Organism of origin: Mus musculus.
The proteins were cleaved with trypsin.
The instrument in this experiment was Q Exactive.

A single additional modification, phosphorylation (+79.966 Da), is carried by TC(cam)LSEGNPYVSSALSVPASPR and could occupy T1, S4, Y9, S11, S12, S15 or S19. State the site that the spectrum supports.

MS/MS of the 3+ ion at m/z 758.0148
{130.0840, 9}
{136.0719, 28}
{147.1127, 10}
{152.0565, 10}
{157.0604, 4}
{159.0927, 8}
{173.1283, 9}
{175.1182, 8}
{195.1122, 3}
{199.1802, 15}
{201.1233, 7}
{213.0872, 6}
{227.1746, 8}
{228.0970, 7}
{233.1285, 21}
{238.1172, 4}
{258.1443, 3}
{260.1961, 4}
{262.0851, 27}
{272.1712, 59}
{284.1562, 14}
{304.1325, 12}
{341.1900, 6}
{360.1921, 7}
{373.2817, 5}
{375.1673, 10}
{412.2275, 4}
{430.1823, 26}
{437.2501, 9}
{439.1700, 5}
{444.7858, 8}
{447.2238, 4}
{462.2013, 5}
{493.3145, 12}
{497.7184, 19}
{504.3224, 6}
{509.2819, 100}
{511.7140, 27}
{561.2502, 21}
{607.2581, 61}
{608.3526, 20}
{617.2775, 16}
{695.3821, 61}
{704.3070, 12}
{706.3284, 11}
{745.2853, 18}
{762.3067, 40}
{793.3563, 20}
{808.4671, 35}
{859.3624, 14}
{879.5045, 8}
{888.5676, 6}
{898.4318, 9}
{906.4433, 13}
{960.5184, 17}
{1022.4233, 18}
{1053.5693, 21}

The modified site is S19, giving TC(cam)LSEGNPYVSSALSVPAS(ph)PR. The evidence from y5++ at 304.1325, y5 at 607.2581 and y6 at 706.3284 fits S19 and not S15. y5 at 607.2581, y7 at 793.3563 and y8 at 906.4433: consistent with S19, not with S12. With the modification on S19 there is a fit to y5 at 607.2581, y7 at 793.3563 and y8 at 906.4433; with it on S11 there is not.

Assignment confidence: near certain
Identified fragments:
173.1283  int. LS-CO
175.1182  y1
201.1233  int. LS
262.0851  b2
272.1712  y2
304.1325  y5++
341.1900  y3-H3PO4
360.1921  int. PYV
375.1673  b3
412.2275  y4-H3PO4
439.1700  y3
447.2238  int. PYVS
462.2013  b4
509.2819  y5-H3PO4
607.2581  y5
608.3526  y6-H3PO4
695.3821  y7-H3PO4
706.3284  y6
745.2853  b7-NH3
762.3067  b7
793.3563  y7
808.4671  y8-H3PO4
859.3624  b8
879.5045  y9-H3PO4
906.4433  y8
1022.4233  b9
1053.5693  y11-H3PO4